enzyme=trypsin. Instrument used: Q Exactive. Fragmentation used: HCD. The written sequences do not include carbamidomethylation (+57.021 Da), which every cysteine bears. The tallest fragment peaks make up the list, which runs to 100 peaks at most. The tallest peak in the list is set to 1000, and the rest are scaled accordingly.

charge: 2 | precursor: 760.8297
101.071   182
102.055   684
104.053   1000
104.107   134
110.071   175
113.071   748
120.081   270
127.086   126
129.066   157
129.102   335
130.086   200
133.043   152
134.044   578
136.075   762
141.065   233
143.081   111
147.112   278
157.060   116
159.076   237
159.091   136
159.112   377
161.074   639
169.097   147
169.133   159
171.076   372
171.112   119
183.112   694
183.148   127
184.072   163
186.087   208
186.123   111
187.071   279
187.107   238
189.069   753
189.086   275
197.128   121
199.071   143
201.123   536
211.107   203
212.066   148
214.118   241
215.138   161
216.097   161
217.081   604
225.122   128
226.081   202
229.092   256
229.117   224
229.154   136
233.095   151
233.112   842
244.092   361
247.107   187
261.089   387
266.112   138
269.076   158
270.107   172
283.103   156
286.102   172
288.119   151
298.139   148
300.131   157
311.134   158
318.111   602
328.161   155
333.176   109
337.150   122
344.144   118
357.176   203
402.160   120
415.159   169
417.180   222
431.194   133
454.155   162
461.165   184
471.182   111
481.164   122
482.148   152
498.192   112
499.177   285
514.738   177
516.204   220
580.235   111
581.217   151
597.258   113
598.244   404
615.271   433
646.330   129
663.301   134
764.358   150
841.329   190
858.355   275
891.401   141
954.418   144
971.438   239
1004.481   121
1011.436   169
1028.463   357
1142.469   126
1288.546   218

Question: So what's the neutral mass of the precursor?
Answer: Mass (neutral) 1519.645 Da, computed as (m/z − 1.00728) × 2.

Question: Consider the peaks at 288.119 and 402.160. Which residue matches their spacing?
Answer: Taking the difference yields 114.041, in agreement with asparagine (N), residue mass 114.043.

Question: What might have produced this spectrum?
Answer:
1. TDANNVNELGMEVD 99%

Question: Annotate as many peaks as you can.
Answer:
* 134.044 = y1
* 233.112 = y2
* 663.301 = y6
* 217.081 = b2
* 288.119 = b3
* 402.160 = b4
* 516.204 = b5
* 615.271 = b6
* 858.355 = b8
* 971.438 = b9
* 1028.463 = b10
* 1288.546 = b12
* 344.144 = y3-H2O
* 199.071 = b2-H2O
* 270.107 = b3-H2O
* 498.192 = b5-H2O
* 499.177 = b5-NH3
* 597.258 = b6-H2O
* 598.244 = b6-NH3
* 841.329 = b8-NH3
* 954.418 = b9-NH3
* 1011.436 = b10-NH3
* 1142.469 = b11-NH3
* 189.086 = a2
* 300.131 = ANN internal
* 318.111 = GME internal
* 328.161 = NNV internal
* 357.176 = NEL internal
* 415.159 = DANN internal
* 417.180 = GMEV internal
* 431.194 = ELGM internal
* 102.055 = Imm-E
* 104.053 = Imm-M

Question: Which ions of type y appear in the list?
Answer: y1, y2 and y6.

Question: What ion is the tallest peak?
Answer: That peak, m/z 104.053, is Imm-M: the immonium ion of methionine.